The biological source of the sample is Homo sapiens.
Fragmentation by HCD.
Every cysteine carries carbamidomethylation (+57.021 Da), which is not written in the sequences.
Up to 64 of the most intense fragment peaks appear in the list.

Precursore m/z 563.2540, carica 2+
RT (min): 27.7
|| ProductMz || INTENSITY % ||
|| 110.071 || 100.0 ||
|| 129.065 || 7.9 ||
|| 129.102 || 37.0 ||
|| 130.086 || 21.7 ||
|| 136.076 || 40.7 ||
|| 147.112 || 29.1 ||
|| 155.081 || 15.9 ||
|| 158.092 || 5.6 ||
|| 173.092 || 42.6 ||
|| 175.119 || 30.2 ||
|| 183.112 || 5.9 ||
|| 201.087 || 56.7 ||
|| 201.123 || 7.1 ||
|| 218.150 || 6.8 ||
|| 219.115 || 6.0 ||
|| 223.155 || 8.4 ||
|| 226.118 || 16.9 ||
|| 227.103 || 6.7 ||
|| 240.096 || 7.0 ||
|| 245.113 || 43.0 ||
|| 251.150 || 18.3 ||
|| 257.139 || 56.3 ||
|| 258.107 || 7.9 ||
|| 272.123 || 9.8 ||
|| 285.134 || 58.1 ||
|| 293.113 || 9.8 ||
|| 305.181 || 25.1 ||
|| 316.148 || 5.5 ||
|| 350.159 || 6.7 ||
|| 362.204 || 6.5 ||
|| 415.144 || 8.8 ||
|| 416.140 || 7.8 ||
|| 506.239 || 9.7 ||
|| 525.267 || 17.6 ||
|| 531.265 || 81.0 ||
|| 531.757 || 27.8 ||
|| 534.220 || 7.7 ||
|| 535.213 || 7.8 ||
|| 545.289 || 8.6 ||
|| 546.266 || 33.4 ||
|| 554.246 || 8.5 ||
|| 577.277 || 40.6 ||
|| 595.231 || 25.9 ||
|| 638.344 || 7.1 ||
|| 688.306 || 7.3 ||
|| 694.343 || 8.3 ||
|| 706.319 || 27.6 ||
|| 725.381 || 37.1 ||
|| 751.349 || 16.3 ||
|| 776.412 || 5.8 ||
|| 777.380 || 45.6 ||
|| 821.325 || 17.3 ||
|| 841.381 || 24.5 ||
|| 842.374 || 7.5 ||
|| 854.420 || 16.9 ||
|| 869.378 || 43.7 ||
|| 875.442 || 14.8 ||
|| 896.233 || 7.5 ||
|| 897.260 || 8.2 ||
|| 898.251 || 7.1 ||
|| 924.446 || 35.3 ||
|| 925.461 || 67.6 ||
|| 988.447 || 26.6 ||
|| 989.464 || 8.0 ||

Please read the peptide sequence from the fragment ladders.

A precursor at m/z 563.2540 with charge 2+ means a neutral mass of 1124.493 Da.

y ions: C-terminus first, starting mass water plus a proton (19.018):
y1 147.112: +128.094 = K
y2 218.150: +71.038 = A
y3 305.181: +87.031 = S
y? 694.343: +389.162 = unidentified residues
y? 841.381: +147.038 = M(+15.99)
y? 988.447: +147.066 = F
From the final y ion to the full peptide (MH+): 137.05 = H

Beginning at a proton (1.007), read the b ions from the N-terminus:
b2 285.134: +284.127 = possibly F + H
b4 595.231: +310.097 = possibly M(+15.99) + Y
b6 821.325: +226.094 = possibly E + P
Delta (MH+ - H2O - last b): 286.17 = unidentified residues

b 595.231 plus y 694.343 differs from the neutral mass plus two protons by 163.07 = Y

So far the sequence reads HFM[+15.9949]Y(226.094 Da)SAK, with masses in place of the unread parts.

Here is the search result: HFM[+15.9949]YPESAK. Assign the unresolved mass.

226.094: PE, 226.095 by calculation
Calculated mass 1124.496 Da; observed 1124.493 Da.

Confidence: 0.99
Peaks accounted for: imm(H) 110.071, y(1)-H2O 129.102, y(1)-NH3 130.086, imm(Y) 136.076, y(1) 147.112, y(2)-NH3 201.123, y(2) 218.150, a(2) 257.139, b(2) 285.134, y(3) 305.181, p-H2O^2 554.246, b(4) 595.231, y(6) 694.343, y(7)-CH4SO 777.380, b(6) 821.325, y(7) 841.381, y(8)-CH4SO 924.446, y(8) 988.447